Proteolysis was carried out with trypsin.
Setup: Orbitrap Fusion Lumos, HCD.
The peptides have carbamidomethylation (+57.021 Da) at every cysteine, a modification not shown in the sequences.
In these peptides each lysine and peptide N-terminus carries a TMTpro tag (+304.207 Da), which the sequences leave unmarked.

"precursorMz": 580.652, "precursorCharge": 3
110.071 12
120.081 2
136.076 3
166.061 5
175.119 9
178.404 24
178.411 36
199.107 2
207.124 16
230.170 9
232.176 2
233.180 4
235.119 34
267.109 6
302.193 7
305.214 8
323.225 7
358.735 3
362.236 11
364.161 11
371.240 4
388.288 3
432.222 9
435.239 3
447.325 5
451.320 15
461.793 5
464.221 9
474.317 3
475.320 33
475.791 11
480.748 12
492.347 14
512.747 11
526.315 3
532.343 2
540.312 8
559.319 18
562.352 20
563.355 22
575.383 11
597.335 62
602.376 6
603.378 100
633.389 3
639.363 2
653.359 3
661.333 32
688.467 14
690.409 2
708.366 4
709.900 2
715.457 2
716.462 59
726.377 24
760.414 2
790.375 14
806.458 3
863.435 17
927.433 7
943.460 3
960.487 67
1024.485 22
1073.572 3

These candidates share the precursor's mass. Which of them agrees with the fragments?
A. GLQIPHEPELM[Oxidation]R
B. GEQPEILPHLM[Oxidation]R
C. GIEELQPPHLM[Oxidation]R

GLQIPHEPELM[Oxidation]R, candidate A. Count of matched b and y ions: 16 for A, 5 for B and 6 for C.

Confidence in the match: 0.99
Matched peaks:
175.119 y1
435.239 y3
661.333 y5
790.375 y6
927.433 y7
464.221 y7++
1024.485 y8
512.747 y8++
362.236 b1
475.320 b2
603.378 b3
716.462 b4
475.791 b6++
540.312 b7++
653.359 b9++
709.900 b10++
371.240 y3-CH4SO
597.335 y5-CH4SO
726.377 y6-CH4SO
863.435 y7-CH4SO
432.222 y7-CH4SO++
960.487 y8-CH4SO
480.748 y8-CH4SO++
1073.572 y9-CH4SO
447.325 a2
575.383 a3
688.467 a4
559.319 precursor-CH4SO+++
207.124 int. PH-CO
235.119 int. PH
267.109 int. HE
364.161 int. PHE
110.071 H immonium
305.214 cleaved tag